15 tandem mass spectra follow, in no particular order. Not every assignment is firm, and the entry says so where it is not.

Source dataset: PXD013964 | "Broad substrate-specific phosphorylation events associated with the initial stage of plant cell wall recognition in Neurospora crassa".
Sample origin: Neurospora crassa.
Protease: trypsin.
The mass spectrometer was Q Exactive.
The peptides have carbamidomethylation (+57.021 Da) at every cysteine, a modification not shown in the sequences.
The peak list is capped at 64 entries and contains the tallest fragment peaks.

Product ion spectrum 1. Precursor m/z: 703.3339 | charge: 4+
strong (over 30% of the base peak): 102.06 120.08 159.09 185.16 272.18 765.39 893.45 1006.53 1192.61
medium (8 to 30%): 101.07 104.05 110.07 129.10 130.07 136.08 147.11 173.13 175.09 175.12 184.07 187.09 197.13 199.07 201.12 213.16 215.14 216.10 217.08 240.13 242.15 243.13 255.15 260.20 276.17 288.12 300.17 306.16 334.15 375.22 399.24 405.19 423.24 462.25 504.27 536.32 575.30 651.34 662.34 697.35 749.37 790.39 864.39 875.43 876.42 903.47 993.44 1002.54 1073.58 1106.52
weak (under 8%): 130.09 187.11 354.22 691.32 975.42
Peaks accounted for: {"y1": 147.11, "y2": 260.20, "y3": 375.22, "y4": 504.27, "y5": 575.30, "y6": 662.34, "y7": 749.37, "y8": 864.39, "y9": 993.44, "y10": 1106.52, "y1-18": 129.10, "y1-17": 130.09, "y9-18": 975.42, "b2-18": 240.13, "b5-17^2": 306.16, "b6-18": 697.35, "a1": 102.06, "immonium Q": 101.07, "immonium M": 104.05}
Shortlist:
#1 EKIEQSLSEAMSQLEIEDSSAEDLK picked at isotope +1: 0.55
#2 EKIEQSLSEAMSQ(deam)LEIEDSSAEDLK: 0.35
Source protein: non-chaperonin molecular chaperone ATPase (hsp70-2, Q7RW06)

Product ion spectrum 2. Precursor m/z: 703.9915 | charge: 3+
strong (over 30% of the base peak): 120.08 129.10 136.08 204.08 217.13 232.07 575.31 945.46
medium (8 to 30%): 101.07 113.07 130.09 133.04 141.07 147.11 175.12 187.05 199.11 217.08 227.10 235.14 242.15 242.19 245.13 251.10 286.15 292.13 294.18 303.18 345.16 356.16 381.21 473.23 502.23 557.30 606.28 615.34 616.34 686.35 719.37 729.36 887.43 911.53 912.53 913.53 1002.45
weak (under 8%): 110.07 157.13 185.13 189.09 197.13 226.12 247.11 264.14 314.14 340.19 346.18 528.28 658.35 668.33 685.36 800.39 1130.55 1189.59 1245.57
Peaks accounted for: {"y1": 147.11, "y2": 294.18, "y3": 381.21, "y4": 528.28, "y6": 729.36, "y7": 800.39, "y8": 887.43, "y9": 1002.45, "y10": 1130.55, "y11": 1245.57, "b2": 232.07, "b3": 345.16, "y1-18": 129.10, "y1-17": 130.09, "a1": 133.04, "a2": 204.08, "immonium Q": 101.07, "immonium F": 120.08, "immonium Y": 136.08}
Shortlist:
#1 CAIQYVEDKDSASNFSFK picked at isotope +1: 0.98
Chemical formula: C92H137N23O32S; Source protein: Poly(A)+ RNA export protein (NCU04288, Q7S7P1)

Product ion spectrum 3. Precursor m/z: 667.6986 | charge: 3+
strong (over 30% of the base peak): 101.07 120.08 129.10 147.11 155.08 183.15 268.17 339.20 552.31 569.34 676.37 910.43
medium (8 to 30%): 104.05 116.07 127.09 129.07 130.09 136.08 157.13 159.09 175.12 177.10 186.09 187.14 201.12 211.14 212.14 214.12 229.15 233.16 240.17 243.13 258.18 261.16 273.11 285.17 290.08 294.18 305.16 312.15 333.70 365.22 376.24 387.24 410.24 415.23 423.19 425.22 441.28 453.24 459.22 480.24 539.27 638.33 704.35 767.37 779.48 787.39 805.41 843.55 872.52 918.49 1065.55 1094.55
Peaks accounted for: {"y1": 147.11, "y2": 294.18, "y3": 425.22, "y4": 539.27, "y5": 638.33, "y6": 767.37, "y7": 910.43, "y9": 1094.55, "b4": 441.28, "b5": 569.34, "b5^2": 285.17, "b6^2": 333.70, "b7": 779.48, "y1-18": 129.10, "y1-17": 130.09, "b2-17": 211.14, "b4-18^2": 212.14, "b5-17": 552.31, "int(QPI)": 339.20, "int(PIQA)": 410.24, "immonium Q": 101.07, "immonium M": 104.05, "immonium F": 120.08}
Shortlist:
#1 KVNVQPIQAIE(me)EVNMFK: 0.85
Chemical formula: C90H149N23O26S; Mass error: -1.3 ppm; Source protein: Nascent polypeptide-associated complex subunit beta (npc-2, Q7SDU4)

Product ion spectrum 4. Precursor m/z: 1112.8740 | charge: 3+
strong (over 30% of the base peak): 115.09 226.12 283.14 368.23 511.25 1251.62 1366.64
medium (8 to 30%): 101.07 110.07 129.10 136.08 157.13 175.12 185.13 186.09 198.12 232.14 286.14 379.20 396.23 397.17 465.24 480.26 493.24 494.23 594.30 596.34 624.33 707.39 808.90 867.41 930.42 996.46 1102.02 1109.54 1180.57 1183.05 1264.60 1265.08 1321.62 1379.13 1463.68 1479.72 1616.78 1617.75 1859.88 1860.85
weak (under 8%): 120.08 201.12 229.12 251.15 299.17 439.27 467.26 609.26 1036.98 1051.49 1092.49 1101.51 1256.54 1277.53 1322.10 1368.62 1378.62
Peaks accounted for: {"y1": 175.12, "y2": 232.14, "y3": 379.20, "y4": 480.26, "y5": 594.30, "y6": 707.39, "y7": 867.41, "y8": 996.46, "y9": 1109.54, "y10": 1180.57, "y11": 1251.62, "y12": 1366.64, "y13": 1479.72, "y14": 1616.78, "y14^2": 808.90, "y17": 1859.88, "y17^2": 930.42, "y19^2": 1036.98, "y20^2": 1101.51, "y21^2": 1183.05, "y22^2": 1264.60, "y24^2": 1378.62, "y26^2": 1463.68, "b2": 185.13, "b5": 467.26, "a2": 157.13, "a5": 439.27, "int(QG)": 186.09, "int(PQ-28)": 198.12, "int(ID-28)": 201.12, "int(PQ)": 226.12, "int(ID)": 229.12, "int(HL)": 251.15, "int(PQG)": 283.14, "int(GID)": 286.14, "int(QGI)": 299.17, "int(PQGI)": 396.23, "int(PQGID)": 511.25, "int(PQGIDI)": 624.33, "immonium Q": 101.07, "immonium H": 110.07, "immonium F": 120.08, "immonium Y": 136.08}
Shortlist:
#1 LAPQGIDIYYENVGGEHLDAALECLNTFGR picked at isotope +1: 0.99
Chemical formula: C147H223N39O48S; Source protein: Dehydrogenase FUB6 (mig-4, Q7S2T5)

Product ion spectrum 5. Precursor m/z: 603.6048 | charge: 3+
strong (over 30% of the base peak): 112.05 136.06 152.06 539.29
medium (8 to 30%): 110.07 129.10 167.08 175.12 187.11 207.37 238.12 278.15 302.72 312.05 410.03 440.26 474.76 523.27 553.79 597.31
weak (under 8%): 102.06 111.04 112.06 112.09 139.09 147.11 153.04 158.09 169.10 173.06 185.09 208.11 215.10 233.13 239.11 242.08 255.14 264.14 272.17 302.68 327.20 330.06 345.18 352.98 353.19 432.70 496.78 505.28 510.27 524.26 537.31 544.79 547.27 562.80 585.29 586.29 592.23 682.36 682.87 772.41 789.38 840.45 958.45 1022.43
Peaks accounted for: {"y1": 175.12, "y5^2": 327.20, "b2": 173.06, "y1-17": 158.09, "y4-17": 539.29, "y8-98^2": 474.76, "y9-98^2": 510.27, "y10-98^2": 553.79, "y11-98^2": 597.31, "y13-98^2": 682.36, "b3-18": 242.08, "immonium E": 102.06, "immonium R-17": 112.09}
Shortlist:
#1 DGSSGLSSAPES(ph)PPQRR picked at isotope +1: 0.45

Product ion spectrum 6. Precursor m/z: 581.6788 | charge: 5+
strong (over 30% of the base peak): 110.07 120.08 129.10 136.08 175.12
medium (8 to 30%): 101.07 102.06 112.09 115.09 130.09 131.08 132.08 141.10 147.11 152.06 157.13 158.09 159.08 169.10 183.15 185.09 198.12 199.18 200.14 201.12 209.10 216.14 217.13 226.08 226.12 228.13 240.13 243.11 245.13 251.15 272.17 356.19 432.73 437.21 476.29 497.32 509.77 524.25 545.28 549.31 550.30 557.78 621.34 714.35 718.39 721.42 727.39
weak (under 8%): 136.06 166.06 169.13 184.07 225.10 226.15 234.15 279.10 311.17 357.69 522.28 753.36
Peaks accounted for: {"y1": 175.12, "y7": 727.39, "y8^2": 432.73, "y10^2": 509.77, "y11^2": 545.28, "b2": 243.11, "b3": 356.19, "y1-17": 158.09, "b2-18": 225.10, "b2-17": 226.08, "int(APG)": 226.12, "immonium Q": 101.07, "immonium H": 110.07, "immonium R-17": 112.09, "immonium F": 120.08}
Shortlist:
#1 NQIPTDGHATPTGS(ph)PFIAPGHGHGTVTR picked at isotope +1: 0.45
#2 NQIPTDGHAT(ph)PTGSPFIAPGHGHGTVTR picked at isotope +1: 0.35
#3 NQIPTDGHATPT(ph)GSPFIAPGHGHGTVTR picked at isotope +1: 0.05
Source protein: AMP deaminase (NCU02979, F5HH09)

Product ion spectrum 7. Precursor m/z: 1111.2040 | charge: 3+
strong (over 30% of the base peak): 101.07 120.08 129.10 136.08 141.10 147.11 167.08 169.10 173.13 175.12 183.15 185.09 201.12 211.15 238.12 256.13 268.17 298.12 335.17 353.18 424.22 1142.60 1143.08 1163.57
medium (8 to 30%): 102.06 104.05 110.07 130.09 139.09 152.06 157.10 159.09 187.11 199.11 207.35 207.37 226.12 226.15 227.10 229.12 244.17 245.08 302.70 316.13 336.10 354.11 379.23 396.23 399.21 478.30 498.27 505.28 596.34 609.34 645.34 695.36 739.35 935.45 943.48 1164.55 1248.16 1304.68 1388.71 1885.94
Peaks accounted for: {"y1": 147.11, "y3": 335.17, "y5": 505.28, "y11": 1163.57, "y13": 1388.71, "y18": 1885.94, "y18^2": 943.48, "y22^2": 1142.60, "b2": 187.11, "b3": 354.11, "y1-18": 129.10, "y1-17": 130.09, "b2-18": 169.10, "b3-98": 256.13, "b3-18": 336.10, "b4-98": 353.18, "b5-98": 424.22, "b8-98": 739.35, "int(PAV)": 268.17, "int(PSM-18)": 298.12, "int(PSM)": 316.13, "int(PLPA)": 379.23, "int(PAVM)": 399.21, "int(PLPAV)": 478.30, "immonium E": 102.06, "immonium M": 104.05, "immonium H": 110.07, "immonium Y": 136.08}
Shortlist:
#1 SVS(ph)PAPSMPLPAVMPIEASPKPHSSSYGLGMK picked at isotope +1: 0.60
#2 S(ph)VSPAPSMPLPAVMPIEASPKPHSSSYGLGMK picked at isotope +1: 0.30
Source protein: Chromatin assembly factor 1 protein (cac-2, Q7SGQ8)

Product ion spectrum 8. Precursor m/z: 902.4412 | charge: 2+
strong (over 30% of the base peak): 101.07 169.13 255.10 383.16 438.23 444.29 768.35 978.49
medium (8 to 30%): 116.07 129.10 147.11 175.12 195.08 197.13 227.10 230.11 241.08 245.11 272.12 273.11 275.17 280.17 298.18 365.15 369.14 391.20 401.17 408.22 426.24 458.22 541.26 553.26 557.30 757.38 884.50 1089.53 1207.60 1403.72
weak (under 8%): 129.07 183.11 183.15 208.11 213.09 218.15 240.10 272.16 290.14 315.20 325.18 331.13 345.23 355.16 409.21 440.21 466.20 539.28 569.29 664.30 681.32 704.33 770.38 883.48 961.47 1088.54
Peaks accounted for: {"y1": 147.11, "y2": 218.15, "y3": 275.17, "y4": 438.23, "y5": 553.26, "y6": 681.32, "y7": 768.35, "y9": 978.49, "y11": 1207.60, "y13": 1403.72, "b2": 273.11, "b3": 401.17, "y1-18": 129.10, "y6-17": 664.30, "y9-17": 961.47, "y10-18": 1088.54, "y10-17": 1089.53, "y14-18^2": 757.38, "b2-18": 255.10, "b3-18": 383.16, "a2": 245.11, "int(GA)": 129.07, "int(PV-28)": 169.13, "int(PV)": 197.13, "int(TQ)": 230.11, "int(E(me)Q)": 272.12, "int(PVT-18)": 280.17, "int(PVT)": 298.18, "int(SQD)": 331.13, "int(QPVT)": 426.24, "int(PISQD)": 541.26, "int(PISQDY)": 704.33, "immonium Q": 101.07}
Shortlist:
#1 EE(me)QPVTQPISQDYGAK: 0.45
#2 E(me)EQPVTQPISQDYGAK: 0.45
Source protein: 40S ribosomal protein S3 (crp-10, Q7RV52)

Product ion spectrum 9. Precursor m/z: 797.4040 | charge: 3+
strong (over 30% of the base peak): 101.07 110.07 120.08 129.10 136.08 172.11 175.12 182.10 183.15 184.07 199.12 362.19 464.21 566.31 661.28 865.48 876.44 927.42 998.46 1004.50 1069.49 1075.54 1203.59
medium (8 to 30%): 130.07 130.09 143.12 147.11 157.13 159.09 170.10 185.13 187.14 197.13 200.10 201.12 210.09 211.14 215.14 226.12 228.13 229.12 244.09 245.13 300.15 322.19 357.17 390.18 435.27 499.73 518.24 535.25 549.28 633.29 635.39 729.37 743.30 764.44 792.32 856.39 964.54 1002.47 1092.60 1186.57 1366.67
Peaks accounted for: {"y1": 175.12, "y2": 322.19, "y3": 435.27, "y5": 635.39, "y7": 865.48, "y8": 964.54, "y9": 1092.60, "b6": 743.30, "b7": 856.39, "b8": 927.42, "b8^2": 464.21, "b9": 998.46, "b9^2": 499.73, "b10": 1069.49, "b10^2": 535.25, "b2-64": 197.13, "int(ALD)": 300.15, "int(LDQ)": 357.17, "immonium Q": 101.07, "immonium H": 110.07, "immonium F": 120.08}
Shortlist:
#1 M(ox)ISHEELAAALDQVTETVIFR picked at isotope +1: 0.90
#2 MISH(ox)EELAAALDQVTETVIFR picked at isotope +1: 0.10
Chemical formula: C104H169N27O35S; Source protein: Eukaryotic translation initiation factor 3 subunit C (nip-1, Q7SBD4)

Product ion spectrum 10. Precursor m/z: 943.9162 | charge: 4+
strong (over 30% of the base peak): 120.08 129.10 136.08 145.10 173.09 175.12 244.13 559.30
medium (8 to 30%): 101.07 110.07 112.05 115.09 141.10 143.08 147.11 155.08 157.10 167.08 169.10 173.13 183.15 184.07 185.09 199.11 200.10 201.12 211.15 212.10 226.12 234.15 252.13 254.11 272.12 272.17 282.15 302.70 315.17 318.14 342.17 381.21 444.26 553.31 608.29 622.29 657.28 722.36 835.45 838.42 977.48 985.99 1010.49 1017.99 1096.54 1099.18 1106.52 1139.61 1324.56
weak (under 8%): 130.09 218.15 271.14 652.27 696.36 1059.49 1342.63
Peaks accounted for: {"y1": 175.12, "y5": 652.27, "y18^2": 1017.99, "b2": 173.09, "b3": 244.13, "b4": 315.17, "y18-64^2": 985.99, "b2-18": 155.08, "b3-18": 226.12, "a2": 145.10, "int(PSS-18)": 254.11, "int(PSS)": 272.12, "immonium Q": 101.07, "immonium H": 110.07, "immonium Y": 136.08}
Shortlist:
#1 TAAAPSSYYSAQGYHT(ph)PPRGQPSSSLYNVM(ox)SNER picked at isotope +2: 0.15
#2 TAAAPSS(ph)YYSAQGYHTPPRGQPSSSLYNVM(ox)SNER picked at isotope +2: 0.05
#3 TAAAPS(ph)SYYSAQGYHTPPRGQPSSSLYNVM(ox)SNER picked at isotope +2: 0.05
#4 TAAAPSSYYSAQGY(ph)HTPPRGQPSSSLYNVM(ox)SNER picked at isotope +2: 0.05

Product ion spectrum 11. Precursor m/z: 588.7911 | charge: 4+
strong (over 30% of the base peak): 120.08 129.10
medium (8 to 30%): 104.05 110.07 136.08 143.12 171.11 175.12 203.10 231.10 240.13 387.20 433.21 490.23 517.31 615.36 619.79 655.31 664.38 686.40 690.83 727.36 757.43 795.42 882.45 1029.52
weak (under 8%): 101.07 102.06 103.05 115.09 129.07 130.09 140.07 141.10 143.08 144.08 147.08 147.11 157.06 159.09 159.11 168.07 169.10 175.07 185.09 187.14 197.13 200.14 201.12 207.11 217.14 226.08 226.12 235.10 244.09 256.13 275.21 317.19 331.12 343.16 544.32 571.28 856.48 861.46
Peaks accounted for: {"y1": 147.11, "y2": 275.21, "y6": 517.31, "y7": 664.38, "y8": 795.42, "y9": 882.45, "y10": 1029.52, "b2": 231.10, "b7": 727.36, "y1-18": 129.10, "y1-17": 130.09, "a2": 203.10, "int(GA-28)": 101.07, "int(AA-28)": 115.09, "int(GA)": 129.07, "int(PA-28)": 141.10, "int(AA)": 143.08, "int(SS-28)": 147.08, "int(SS-18)": 157.06, "int(PA)": 169.10, "int(SS)": 175.07, "int(AK)": 200.14, "int(PAA)": 240.13, "int(PAAF)": 387.20, "immonium E": 102.06, "immonium M": 104.05, "immonium F": 120.08}
Shortlist:
#1 TEEKPAAFSSSSVFSMFGGGAKK picked at isotope +2: 0.90
Chemical formula: C104H160N26O34S; Source protein: Ran-specific GTPase-activating protein 1 (NCU00443, U9W553)

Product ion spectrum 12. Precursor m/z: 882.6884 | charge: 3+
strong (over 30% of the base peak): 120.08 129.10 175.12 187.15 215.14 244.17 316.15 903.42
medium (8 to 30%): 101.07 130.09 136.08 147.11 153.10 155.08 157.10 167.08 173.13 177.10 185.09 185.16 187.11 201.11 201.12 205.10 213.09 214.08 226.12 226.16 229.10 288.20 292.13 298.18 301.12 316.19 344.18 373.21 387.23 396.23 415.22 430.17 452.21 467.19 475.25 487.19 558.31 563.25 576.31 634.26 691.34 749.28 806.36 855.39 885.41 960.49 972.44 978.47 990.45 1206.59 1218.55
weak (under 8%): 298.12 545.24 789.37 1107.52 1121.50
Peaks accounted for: {"y1": 175.12, "y2": 288.20, "y5": 576.31, "y6": 691.34, "y7": 806.36, "y8": 903.42, "y8^2": 452.21, "y9": 990.45, "y10": 1121.50, "y11": 1218.55, "y5-18": 558.31, "y8-18": 885.41, "y9-18": 972.44, "b3-18": 214.08, "b4-18": 301.12, "int(GSF)": 292.13, "int(FGFD)": 467.19, "immonium F": 120.08}
Shortlist:
#1 SSGSFGFDPSSGFS(ph)PMSPDDNSSIR picked at isotope +1: 0.55
#2 SSGSFGFDPS(ph)SGFSPMSPDDNSSIR picked at isotope +1: 0.10
#3 SSGS(ph)FGFDPSSGFSPMSPDDNSSIR picked at isotope +1: 0.05
#4 SS(ph)GSFGFDPSSGFSPMSPDDNSSIR picked at isotope +1: 0.05

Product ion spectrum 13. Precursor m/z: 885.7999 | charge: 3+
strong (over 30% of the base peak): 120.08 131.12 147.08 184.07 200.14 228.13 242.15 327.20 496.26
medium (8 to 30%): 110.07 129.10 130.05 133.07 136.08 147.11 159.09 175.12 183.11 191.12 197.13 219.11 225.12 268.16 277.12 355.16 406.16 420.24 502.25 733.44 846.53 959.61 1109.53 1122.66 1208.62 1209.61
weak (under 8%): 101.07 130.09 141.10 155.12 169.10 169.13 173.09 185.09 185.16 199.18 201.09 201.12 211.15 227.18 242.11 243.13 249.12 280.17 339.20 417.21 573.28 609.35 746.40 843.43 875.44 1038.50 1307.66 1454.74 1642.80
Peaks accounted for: {"y1": 175.12, "y4": 496.26, "y5": 609.35, "y6": 746.40, "y7": 875.44, "y8": 1038.50, "y9": 1109.53, "y10": 1208.62, "y11": 1307.66, "y12": 1454.74, "y14": 1642.80, "b2": 228.13, "b3": 327.20, "a2": 200.14, "int(TA)": 173.09, "int(PS)": 185.09, "int(LL-28)": 199.18, "int(AE)": 201.09, "int(IP)": 211.15, "int(EL-18)": 225.12, "int(LL)": 227.18, "int(EL)": 243.13, "immonium H": 110.07, "immonium F": 120.08, "immonium Y": 136.08}
Shortlist:
#1 NLVASTAELLTSFVVAYEHIPSHR picked at isotope +1: 0.99
Chemical formula: C120H188N32O36; Source protein: U3 small nucleolar RNA-associated protein 10 (rbg-5, Q7RZM8)

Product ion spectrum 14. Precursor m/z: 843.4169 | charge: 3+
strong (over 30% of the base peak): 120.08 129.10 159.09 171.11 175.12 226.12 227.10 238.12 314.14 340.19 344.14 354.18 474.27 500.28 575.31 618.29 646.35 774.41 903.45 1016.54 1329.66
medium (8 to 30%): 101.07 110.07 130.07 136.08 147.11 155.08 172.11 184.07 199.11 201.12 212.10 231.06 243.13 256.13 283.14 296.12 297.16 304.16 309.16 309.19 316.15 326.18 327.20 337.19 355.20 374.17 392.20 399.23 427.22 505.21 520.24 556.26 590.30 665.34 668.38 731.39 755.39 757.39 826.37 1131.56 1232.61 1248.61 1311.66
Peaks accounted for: {"y1": 175.12, "y2": 304.16, "y4": 474.27, "y5": 575.31, "y6": 646.35, "y7": 774.41, "y8": 903.45, "y9": 1016.54, "y10": 1131.56, "y11": 1232.61, "y12": 1329.66, "y12^2": 665.34, "b2": 231.06, "b3": 344.14, "y7-17": 757.39, "y12-18": 1311.66, "b9-18": 826.37, "a3": 316.15, "int(GP)": 155.08, "int(GL)": 171.11, "int(PT)": 199.11, "int(TV)": 201.12, "int(GPG)": 212.10, "int(PGA)": 226.12, "int(PGT-18)": 238.12, "int(LE)": 243.13, "int(PGT)": 256.13, "int(GPGA)": 283.14, "int(PTD-18)": 296.12, "int(PGAA)": 297.16, "int(PTD)": 314.14, "int(PGTV)": 355.20, "int(TVPT)": 399.23, "int(PTDL)": 427.22, "int(PTDLE)": 556.26, "immonium Q": 101.07, "immonium F": 120.08}
Shortlist:
#1 DDLFGPGAAPGTVPTDLEQATGLER picked at isotope +1: 0.99
Chemical formula: C109H171N29O40; Source protein: Cytochrome c oxidase subunit 4, mitochondrial (cox-4, P06809)

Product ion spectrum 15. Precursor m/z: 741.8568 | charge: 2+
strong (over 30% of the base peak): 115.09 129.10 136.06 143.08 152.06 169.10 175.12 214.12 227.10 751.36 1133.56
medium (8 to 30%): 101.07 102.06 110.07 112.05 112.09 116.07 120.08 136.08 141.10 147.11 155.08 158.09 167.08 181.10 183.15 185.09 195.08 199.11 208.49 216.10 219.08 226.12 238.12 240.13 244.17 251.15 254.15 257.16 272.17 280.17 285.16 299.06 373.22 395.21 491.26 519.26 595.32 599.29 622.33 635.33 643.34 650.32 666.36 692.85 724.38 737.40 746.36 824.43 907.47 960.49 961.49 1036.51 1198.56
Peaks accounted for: {"y1": 175.12, "y3": 395.21, "y5": 595.32, "y6": 666.36, "y7": 737.40, "y8": 824.43, "y11^2": 599.29, "b2": 143.08, "b3": 214.12, "b4": 285.16, "y1-17": 158.09, "y4-17": 491.26, "y9-64": 907.47, "y10-64": 1036.51, "y11-64": 1133.56, "a2": 115.09, "a4": 257.16, "int(AAP)": 240.13, "immonium E": 102.06, "immonium R-17": 112.09, "immonium Y": 136.08}
Shortlist:
#1 AAAAPEM(ox)SAASLYGR picked at isotope +1: 0.99
Chemical formula: C62H100N18O22S; Source protein: Mitochondrial phosphate carrier protein (NCU05390, Q1K8S4)